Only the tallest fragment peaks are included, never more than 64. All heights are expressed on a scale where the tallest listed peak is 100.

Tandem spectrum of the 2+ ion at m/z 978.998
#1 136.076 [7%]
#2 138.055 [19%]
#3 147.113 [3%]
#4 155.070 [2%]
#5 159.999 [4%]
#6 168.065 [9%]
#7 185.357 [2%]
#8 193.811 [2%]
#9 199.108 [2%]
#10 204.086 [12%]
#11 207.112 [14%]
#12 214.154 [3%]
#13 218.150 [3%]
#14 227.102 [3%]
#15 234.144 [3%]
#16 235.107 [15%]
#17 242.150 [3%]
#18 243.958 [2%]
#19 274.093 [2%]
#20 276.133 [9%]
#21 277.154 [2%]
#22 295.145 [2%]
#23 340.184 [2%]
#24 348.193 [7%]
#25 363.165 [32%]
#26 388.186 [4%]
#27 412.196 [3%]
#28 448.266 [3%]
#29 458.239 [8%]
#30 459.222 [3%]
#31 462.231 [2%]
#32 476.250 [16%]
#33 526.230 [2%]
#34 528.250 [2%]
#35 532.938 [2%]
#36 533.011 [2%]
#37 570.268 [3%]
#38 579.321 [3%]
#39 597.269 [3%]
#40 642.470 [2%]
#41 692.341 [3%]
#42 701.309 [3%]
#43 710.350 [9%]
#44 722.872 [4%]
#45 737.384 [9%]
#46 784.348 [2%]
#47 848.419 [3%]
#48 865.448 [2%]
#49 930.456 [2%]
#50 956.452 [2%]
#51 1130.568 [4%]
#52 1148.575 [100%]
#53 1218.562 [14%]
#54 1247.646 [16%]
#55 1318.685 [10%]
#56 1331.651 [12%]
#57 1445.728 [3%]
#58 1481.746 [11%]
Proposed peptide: SFQIYAVPWQGTMTLSK (0.99)
Monoisotopic mass: 1955.9815 Da
Explained intensity: 70%
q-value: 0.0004
Protein: Cystatin-C (CST3, P01034)
Taxon: Homo sapiens
Neutral mass: 1955.981 Da
Order not fixed by the main ion series: S1-F2, P8-W9, G11-T12, M13-L15
Matched peaks: 136.076: Imm-Y, 147.113: y_1, 207.112: a_2, 214.154: internal-QI-CO, 234.144: y_2, 235.107: b_2, 242.150: internal-QI, 276.133: internal-FQ, 277.154: internal-IY, 348.193: internal-IYA, 363.165: b_3, 412.196: internal-PWQ, 458.239: b_4-H2O, 459.222: b_4-NH3, 476.250: b_4, 570.268: internal-PWQGT, 579.321: y_5, 692.341: b_6-H2O, 701.309: internal-PWQGTM, 710.350: b_6, 737.384: y_7, 848.419: y_8-NH3, 865.448: y_8, 1130.568: y_10-H2O, 1148.575: y_10, 1247.646: y_11, 1318.685: y_12, 1481.746: y_13

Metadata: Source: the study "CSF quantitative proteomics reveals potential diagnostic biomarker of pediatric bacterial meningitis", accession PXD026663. Biological source: Homo sapiens. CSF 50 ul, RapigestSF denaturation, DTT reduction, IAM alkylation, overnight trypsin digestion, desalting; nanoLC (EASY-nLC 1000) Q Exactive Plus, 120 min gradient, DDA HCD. Proteolysis: trypsin. Where isotope peaks gave a fragment's charge, it was converted to its singly charged m/z.